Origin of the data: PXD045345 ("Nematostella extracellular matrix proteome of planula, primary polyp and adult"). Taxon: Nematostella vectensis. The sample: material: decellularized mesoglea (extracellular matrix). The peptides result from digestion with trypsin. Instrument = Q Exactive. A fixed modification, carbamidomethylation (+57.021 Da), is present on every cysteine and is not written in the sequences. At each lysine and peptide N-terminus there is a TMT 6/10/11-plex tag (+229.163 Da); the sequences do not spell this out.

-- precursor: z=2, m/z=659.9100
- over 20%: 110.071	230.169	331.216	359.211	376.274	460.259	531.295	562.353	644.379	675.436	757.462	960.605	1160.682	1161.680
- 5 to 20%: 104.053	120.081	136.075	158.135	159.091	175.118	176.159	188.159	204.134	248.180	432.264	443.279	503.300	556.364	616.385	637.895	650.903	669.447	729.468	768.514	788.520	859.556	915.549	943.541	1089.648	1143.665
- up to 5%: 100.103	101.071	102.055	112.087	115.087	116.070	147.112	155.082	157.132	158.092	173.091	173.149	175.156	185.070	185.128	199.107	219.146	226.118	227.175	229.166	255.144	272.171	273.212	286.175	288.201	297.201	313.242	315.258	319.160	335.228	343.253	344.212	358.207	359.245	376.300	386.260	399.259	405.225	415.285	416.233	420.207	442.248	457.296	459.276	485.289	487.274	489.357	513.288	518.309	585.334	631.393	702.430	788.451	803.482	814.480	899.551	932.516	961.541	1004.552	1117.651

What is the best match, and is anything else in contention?
ETALLWK
Confidence: 99%

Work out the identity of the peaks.
Imm-E 102.055 | int(TA-H2O) 155.082 | int(AL-CO) 157.132 | Imm-W 159.091 | int(TA) 173.091 | int(AL) 185.128 | int(LL) 227.175 | cleaved tag 230.169 | int(TAL) 286.175 | a1 331.216 | b1 359.211 | y1-NH3 359.245 | y1 376.274 | int(TALL) 399.259 | a2 432.264 | b2-H2O 442.248 | b2 460.259 | a3 503.300 | b3-H2O 513.288 | b3 531.295 | y2 562.353 | a4 616.385 | b4 644.379 | parent-H2O^2 650.903 | y3 675.436 | a5 729.468 | b5 757.462 | y4 788.520 | y5 859.556 | a6 915.549 | b6 943.541 | y6 960.605

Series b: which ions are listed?
b1, b2, b3, b4, b5 and b6.

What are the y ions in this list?
y1, y2, y3, y4, y5 and y6.

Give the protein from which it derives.
Aminopeptidase (NEMVEDRAFT_v1g179195, A7RL33), residues 363 to 369.

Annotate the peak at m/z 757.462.
The peak at m/z 757.462 is the ion b5, which here means the first 5 residues (ETALL), charge 1+.